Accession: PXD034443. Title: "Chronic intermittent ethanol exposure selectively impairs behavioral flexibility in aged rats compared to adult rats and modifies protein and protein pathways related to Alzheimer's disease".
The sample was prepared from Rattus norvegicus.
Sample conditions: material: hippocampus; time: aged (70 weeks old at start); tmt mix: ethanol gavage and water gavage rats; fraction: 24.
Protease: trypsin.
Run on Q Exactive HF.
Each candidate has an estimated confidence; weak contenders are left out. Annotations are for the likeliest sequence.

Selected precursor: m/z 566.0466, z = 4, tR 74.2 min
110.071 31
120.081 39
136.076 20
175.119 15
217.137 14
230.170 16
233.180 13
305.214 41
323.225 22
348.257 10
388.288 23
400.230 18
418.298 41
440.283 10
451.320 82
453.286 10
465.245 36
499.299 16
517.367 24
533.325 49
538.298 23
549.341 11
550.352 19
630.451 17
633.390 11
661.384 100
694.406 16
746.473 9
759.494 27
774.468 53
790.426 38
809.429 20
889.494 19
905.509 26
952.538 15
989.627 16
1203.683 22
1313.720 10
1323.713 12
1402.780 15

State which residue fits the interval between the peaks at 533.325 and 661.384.
Observed 128.059, residue mass 128.059, matched to glutamine (Q).

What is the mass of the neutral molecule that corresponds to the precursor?
Neutral mass: 2260.157 Da; formula: (m/z − 1.00728) × 4.

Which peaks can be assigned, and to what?
* 451.320 = y(1) +K[TMTpro]
* 694.406 = y(3) +EN
* 418.298 = b(1) +[TMTpro]-I
* 533.325 = b(2) +D
* 661.384 = b(3) +Q
* 774.468 = b(4) +L
* 905.509 = b(5) +M
* 633.390 = a(3)
* 746.473 = a(4)
* 305.214 = whole tag

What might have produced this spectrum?
[TMTpro]-IDQLMIEM[Oxidation]DGTENK[TMTpro] (95%)

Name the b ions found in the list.
b1, b2, b3, b4 and b5.